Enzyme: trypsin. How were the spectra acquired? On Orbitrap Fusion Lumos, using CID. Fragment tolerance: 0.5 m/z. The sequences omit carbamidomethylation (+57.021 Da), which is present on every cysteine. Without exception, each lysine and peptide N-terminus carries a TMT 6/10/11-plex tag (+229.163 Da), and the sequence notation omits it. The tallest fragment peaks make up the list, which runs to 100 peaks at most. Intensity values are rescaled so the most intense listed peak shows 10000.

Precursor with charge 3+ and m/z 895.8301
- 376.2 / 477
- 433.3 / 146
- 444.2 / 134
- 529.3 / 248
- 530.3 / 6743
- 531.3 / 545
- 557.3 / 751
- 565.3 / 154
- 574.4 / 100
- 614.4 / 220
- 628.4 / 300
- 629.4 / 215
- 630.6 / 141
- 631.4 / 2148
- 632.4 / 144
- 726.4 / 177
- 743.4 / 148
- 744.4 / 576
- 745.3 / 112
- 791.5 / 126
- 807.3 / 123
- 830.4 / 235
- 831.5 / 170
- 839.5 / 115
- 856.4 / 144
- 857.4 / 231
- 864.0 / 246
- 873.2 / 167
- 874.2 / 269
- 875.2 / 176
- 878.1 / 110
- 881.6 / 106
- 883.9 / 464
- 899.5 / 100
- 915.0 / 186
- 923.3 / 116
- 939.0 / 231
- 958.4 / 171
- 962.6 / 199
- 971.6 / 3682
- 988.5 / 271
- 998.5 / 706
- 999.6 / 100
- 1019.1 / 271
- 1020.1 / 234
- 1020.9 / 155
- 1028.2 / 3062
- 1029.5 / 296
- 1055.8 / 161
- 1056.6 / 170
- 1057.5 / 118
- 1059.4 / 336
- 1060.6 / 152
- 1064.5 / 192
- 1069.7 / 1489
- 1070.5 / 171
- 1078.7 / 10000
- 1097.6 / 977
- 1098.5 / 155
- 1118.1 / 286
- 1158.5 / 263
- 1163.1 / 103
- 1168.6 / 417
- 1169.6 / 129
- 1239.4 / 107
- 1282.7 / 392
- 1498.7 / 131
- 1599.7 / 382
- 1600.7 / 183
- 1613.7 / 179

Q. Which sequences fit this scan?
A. DVLGPSTVVANSDESQLLTPGK
How sure: very high, 99%

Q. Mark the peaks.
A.
376.2 → y1
529.3 → a3
530.3 → y3
531.3 → y3 13C
557.3 → b3
631.4 → y4
632.4 → y4 13C
744.4 → y5
745.3 → y5 13C
857.4 → y6
971.6 → b17²⁺
988.5 → y17²⁺
998.5 → b8
999.6 → b8 13C
1019.1 → b18-H2O²⁺
1028.2 → b18²⁺
1069.7 → a9 or b19-H2O²⁺
1078.7 → b19²⁺
1097.6 → b9
1098.5 → b9 13C
1118.1 → b20-H2O²⁺
1168.6 → b10
1169.6 → b10 13C
1282.7 → b11
1613.7 → b14

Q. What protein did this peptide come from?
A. Oxysterol-binding protein-related protein 8 (OSBPL8, Q9BZF1), residues 21 to 42.